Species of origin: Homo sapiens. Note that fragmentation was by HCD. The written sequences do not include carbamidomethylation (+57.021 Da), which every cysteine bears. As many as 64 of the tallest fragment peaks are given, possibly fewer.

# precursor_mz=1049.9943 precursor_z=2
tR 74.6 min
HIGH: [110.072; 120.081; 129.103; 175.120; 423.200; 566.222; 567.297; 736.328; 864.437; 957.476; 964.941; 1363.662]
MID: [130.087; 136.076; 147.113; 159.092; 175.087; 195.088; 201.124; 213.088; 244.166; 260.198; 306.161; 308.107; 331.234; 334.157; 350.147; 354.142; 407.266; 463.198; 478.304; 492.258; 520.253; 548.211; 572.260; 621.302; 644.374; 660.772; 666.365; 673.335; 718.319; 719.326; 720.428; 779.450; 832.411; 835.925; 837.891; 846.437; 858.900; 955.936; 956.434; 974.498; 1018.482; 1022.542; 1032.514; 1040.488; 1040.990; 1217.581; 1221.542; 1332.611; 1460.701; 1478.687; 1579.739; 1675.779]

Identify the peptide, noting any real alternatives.
GLPDHTDPEDNEIVCFLK 99%

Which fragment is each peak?
immonium H 110.07, immonium F 120.08, y1-H2O 129.10, y1-NH3 130.09, y1 147.11, internal-PD 213.09, y2 260.20, internal-CF 308.11, internal-PDH 350.15, internal-DHT 354.14, y3 407.27, a5 492.26, b5 520.25, internal-PDHTD 566.22, y4 567.30, b6 621.30, b12++ 660.77, y5 666.37, y11-H2O++ 673.34, b7-H2O 718.32, b7 736.33, y6 779.45, y14++ 858.90, y16-H2O++ 955.94, y16-NH3++ 956.43, y16++ 964.94, y8 1022.54, precursor-H2O++ 1040.99, y11 1363.66, y12 1478.69, y13 1579.74

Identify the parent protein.
GTPase-activating protein and VPS9 domain-containing protein 1 (GAPVD1, Q14C86), residues 1146 to 1163.

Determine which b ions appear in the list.
b5, b6, b7 and b12.

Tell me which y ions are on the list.
y1, y2, y3, y4, y5, y6, y8, y11, y12, y13, y14 and y16.